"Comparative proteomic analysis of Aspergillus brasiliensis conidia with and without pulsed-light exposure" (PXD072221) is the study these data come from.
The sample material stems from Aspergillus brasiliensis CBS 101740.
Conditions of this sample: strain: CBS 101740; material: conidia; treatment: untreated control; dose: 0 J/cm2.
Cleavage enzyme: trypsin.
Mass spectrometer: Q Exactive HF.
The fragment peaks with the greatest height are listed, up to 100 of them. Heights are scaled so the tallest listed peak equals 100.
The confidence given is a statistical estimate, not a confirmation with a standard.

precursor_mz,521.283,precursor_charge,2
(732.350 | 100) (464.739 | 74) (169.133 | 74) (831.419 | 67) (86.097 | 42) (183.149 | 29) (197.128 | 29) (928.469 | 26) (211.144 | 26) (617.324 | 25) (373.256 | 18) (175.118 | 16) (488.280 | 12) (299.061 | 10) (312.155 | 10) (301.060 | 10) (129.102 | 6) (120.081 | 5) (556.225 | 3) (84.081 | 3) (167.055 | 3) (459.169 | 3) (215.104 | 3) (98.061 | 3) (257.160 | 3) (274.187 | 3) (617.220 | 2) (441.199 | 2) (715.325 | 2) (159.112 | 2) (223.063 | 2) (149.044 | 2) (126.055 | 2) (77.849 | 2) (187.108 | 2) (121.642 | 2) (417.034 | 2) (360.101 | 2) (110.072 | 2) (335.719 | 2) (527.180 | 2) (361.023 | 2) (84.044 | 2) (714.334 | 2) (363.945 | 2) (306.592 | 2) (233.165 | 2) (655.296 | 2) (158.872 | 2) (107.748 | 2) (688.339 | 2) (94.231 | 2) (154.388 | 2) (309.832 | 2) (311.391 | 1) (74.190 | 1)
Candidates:
1. LPVDEDVVR | confident
Chemical formula: C45H76N12O16; Calculated monoisotopic mass: 1040.5502 Da; Intensity explained: 87%; Bond coverage: 8 of 8; From protein: HypA-like protein (ASPBRDRAFT_45694, A0A1L9UCH5); Protein's organism: Aspergillus brasiliensis; Measured neutral mass: 1040.551 Da
Fragment ions:
* 732.350 = y6
* 464.739 = y8(2+)
* 169.133 = int(PV-CO)
* 831.419 = y7
* 86.097 = imm L/I
* 183.149 = a2
* 197.128 = int(PV)
* 928.469 = y8
* 211.144 = b2
* 617.324 = y5
* 373.256 = y3
* 175.118 = y1
* 488.280 = y4
* 312.155 = int(PVD)
* 556.225 = int(PVDED)
* 459.169 = int(VDED)
* 215.104 = int(VD)
* 257.160 = y2-NH3
* 274.187 = y2
* 441.199 = int(PVDE)
* 715.325 = y6-NH3
* 187.108 = int(VD-CO)
* 360.101 = int(DED)
* 84.044 = imm E-H2O
* 714.334 = y6-H2O
* 655.296 = int(PVDEDV)